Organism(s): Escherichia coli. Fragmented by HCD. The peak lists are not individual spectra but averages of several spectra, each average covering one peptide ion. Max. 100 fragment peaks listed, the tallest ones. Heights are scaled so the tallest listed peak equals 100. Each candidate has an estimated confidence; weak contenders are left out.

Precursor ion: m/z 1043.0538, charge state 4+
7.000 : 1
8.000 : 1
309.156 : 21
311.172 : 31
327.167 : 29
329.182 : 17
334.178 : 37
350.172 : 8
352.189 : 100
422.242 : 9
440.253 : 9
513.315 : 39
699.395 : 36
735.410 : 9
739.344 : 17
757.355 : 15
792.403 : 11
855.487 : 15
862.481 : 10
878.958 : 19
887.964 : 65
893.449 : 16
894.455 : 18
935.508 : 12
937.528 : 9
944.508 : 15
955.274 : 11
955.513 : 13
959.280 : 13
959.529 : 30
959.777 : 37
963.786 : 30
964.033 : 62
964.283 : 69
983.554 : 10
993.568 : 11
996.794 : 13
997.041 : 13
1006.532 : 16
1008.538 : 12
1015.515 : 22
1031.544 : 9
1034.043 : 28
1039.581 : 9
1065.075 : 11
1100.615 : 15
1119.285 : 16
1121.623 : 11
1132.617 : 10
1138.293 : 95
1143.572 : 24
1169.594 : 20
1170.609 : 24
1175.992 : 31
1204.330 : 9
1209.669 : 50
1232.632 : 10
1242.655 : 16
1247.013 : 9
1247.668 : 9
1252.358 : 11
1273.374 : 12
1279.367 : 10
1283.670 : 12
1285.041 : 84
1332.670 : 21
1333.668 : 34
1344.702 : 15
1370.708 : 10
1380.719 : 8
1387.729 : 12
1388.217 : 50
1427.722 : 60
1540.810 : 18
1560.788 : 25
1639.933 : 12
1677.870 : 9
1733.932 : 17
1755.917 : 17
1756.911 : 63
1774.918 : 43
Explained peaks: 513.315 y5 | 699.395 y6 +W | 855.487 y8 +GV | 1015.515 y9 +C[Carbamidomethyl] | 1143.572 y10 +Q | 1242.655 y11 +V | 1370.708 y12 +Q | 1427.722 y13 +G | 1540.810 y14 +I | 1677.870 y15 +H | 1774.918 y16 +P | 887.964 y16++ | 944.508 y17++ +L | 1008.538 y18++ +Q | 1065.075 y19++ +L | 1121.623 y20++ +L | 1119.285 y31+++ | 1138.293 y32+++ +G | 1175.992 y33+++ +I | 1209.669 y34+++ +T | 1252.358 y35+++ +Q | 963.786 y36++++ +P | 757.355 b7 | 739.344 b7-H2O | 1132.617 b22-H2O++ | 309.156 int. PQT-H2O | 327.167 int. PQT | 329.182 int. TIGG | 440.253 int. PQTI | 964.033 y36++++ iso1 | 964.283 y36++++ iso2
Candidate peptides:
* GEMPQTIGGGIGQSRLTMLLLQLPHIGQVQC[Carbamidomethyl]GVWPAAVR, 0.99
PTMs: carbamidomethylation on C31
Monoisotopic mass: 4168.1860 Da
Organism: Escherichia coli